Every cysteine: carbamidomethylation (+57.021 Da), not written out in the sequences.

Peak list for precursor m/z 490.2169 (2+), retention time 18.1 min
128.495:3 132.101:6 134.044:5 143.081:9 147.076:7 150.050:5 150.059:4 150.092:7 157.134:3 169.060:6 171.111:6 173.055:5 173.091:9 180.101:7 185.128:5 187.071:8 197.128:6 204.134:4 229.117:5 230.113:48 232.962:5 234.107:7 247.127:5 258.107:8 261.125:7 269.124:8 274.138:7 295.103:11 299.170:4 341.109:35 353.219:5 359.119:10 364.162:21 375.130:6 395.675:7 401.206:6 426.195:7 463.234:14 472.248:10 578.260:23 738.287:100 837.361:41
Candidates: {"AAVCDVCGK": "90%"}
Modified residues: only the fixed ones
Molecular formula: C38H66N12O14S2
Calculated monoisotopic mass: 978.4263 Da
Precursor error: -7.2 ppm
Explained intensity: 44%
Cleavages seen: 6 of 8
Protein match: Large ribosomal subunit protein bL28 (rpmB, A0A6N2U2U2)
Taxon: Schaalia odontolytica
Neutral mass: 978.419 Da
Stretches of unproven order: G8-K9
What each peak is:
y(2) 204.134
y(3) 364.162
y(4) 463.234
y(5) 578.260
y(6) 738.287
y(7) 837.361
b(2) 143.081
int(AV) 171.111
int(VCD) 375.130

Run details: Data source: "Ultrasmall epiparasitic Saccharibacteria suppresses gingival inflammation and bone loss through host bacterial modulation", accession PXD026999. The sample was obtained from Schaalia odontolytica. Conditions of this sample: material: cell wall; medium: brain heart infusion (BHI) broth; time: 24 h growth; extract: mutanolysin-released cell wall proteins. Digested with trypsin. The spectra were recorded on Orbitrap Fusion.